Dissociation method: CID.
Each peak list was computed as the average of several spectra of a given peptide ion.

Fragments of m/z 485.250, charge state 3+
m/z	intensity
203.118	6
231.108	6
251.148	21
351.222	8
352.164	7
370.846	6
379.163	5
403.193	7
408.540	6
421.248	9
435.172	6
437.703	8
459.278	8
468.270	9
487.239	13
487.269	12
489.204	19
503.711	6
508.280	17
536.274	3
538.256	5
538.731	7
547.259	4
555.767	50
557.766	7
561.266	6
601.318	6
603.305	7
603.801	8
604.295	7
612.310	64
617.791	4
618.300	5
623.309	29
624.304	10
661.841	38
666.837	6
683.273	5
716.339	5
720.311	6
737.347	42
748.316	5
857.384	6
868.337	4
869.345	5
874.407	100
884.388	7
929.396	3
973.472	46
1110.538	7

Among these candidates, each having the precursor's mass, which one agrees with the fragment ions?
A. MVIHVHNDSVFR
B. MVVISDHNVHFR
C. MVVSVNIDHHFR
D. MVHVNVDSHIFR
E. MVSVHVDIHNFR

(A)

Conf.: almost certain, 99%
Fragment annotation:
y3+	421.25
y4+	508.28
y5+	623.31
y6+	737.35
y7+	874.41
y7++	437.70
y8+	973.47
y8++	487.24
y9+	1110.54
y9++	555.77
y9+++	370.85
y10++	612.31
y10+++	408.54
y11++	661.84
y7-NH3+	857.38
y9-NH3++	547.26
y10-H2O++	603.31
y10-NH3++	603.80
b10-H2O++	557.77
a2+	203.12
internal-IH	251.15
internal-IHVH	487.27
y10-NH3++ isotope	604.30
y5+ isotope	624.30